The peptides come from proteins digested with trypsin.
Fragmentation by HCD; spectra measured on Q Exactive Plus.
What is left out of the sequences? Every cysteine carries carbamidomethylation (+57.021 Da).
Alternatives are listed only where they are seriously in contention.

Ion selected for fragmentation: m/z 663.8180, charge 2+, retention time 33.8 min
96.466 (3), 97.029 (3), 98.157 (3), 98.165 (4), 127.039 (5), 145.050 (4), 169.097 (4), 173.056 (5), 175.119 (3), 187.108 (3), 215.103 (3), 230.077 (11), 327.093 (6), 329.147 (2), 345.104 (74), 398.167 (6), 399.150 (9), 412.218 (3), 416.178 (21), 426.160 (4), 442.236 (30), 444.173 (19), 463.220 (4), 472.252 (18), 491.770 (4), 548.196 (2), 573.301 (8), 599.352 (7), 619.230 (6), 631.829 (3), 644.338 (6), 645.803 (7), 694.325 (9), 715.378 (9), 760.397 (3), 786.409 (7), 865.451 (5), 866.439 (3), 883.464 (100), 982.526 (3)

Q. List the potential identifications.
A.
* DGGDVPAAATPNGGK [very strong]

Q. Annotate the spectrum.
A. 169.097 is internal-PA; 173.056 is b2; 187.108 is y2-NH3; 215.103 is internal-DV; 230.077 is b3; 327.093 is b4-H2O; 329.147 is internal-GGDV; 345.104 is b4; 412.218 is internal-PAAAT; 416.178 is a5; 426.160 is b5-H2O; 442.236 is y10++; 444.173 is b5; 472.252 is y5; 491.770 is y11++; 573.301 is y6; 644.338 is y7; 715.378 is y8; 786.409 is y9; 865.451 is y10-H2O; 866.439 is y10-NH3; 883.464 is y10; 982.526 is y11

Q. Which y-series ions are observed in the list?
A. y5, y6, y7, y8, y9, y10 and y11.

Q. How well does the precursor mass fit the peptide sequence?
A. With a calculated m/z of 663.8179, the error comes to +0.2 ppm.

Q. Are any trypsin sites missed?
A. There are none.